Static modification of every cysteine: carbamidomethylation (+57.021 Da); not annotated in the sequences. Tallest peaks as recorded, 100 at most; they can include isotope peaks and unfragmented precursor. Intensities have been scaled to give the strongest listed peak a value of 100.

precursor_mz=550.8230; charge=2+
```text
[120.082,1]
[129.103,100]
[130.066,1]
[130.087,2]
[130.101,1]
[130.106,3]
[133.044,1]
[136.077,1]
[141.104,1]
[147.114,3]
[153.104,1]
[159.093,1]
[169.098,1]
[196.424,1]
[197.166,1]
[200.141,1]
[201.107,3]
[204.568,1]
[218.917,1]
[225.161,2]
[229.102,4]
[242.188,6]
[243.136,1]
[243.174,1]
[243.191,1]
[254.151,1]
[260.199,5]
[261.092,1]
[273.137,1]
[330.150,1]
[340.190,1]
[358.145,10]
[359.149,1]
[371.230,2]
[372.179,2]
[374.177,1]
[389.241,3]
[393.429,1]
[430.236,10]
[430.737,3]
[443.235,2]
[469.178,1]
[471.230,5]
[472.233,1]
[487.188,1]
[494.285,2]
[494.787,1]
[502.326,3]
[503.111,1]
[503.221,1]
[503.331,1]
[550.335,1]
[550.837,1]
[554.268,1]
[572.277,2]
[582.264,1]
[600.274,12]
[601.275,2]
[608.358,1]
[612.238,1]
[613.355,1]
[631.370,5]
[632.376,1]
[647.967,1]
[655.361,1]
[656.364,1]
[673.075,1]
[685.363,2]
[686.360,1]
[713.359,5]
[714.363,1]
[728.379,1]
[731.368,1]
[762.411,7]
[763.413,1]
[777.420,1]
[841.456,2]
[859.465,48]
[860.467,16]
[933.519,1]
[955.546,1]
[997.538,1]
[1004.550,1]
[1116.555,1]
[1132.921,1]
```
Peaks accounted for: {"129.103": "y(1)-H2O", "130.087": "y(1)-NH3", "147.114": "y(1)", "225.161": "b(2)-NH3", "242.188": "b(2)", "243.174": "y(2)-NH3", "243.191": "b(2) iso1", "260.199": "y(2)", "358.145": "int(PME)", "359.149": "int(PME) iso1", "371.230": "y(3)-H2O", "372.179": "int(ELE)", "374.177": "int(MEL)", "389.241": "y(3)", "430.236": "y(7)(2+)", "430.737": "y(7)(2+) iso1", "471.230": "int(PMEL)", "472.233": "int(PMEL) iso1", "494.285": "y(8)(2+)", "494.787": "y(8)(2+) iso1", "502.326": "y(4)", "503.221": "int(MELE)", "503.331": "y(4) iso1", "600.274": "int(PMELE)", "601.275": "int(PMELE) iso1", "613.355": "y(5)-H2O", "631.370": "y(5)", "632.376": "y(5) iso1", "713.359": "int(PMELEL)", "714.363": "int(PMELEL) iso1", "762.411": "y(6)", "763.413": "y(6) iso1", "841.456": "b(7)", "859.465": "y(7)", "860.467": "y(7) iso1"}
Interpretation: LKPMELELK, probability 99%
Mods: none; Molecular formula: C50H89N11O14S; Intensity explained: 85%; Bond coverage: 8 of 8; Organism: Trichoplusia ni; Measured neutral mass: 1099.631 Da

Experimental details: This one is from Trichoplusia ni. The sample: strain: High Five cells; material: purified recombinant human UBR4/KCMF1/CALM1 complex with copurified insect proteins; extract: HisTrap affinity and size-exclusion purification. Enzymatic digestion was performed using trypsin. Data were collected with HCD fragmentation on Orbitrap Exploris 480.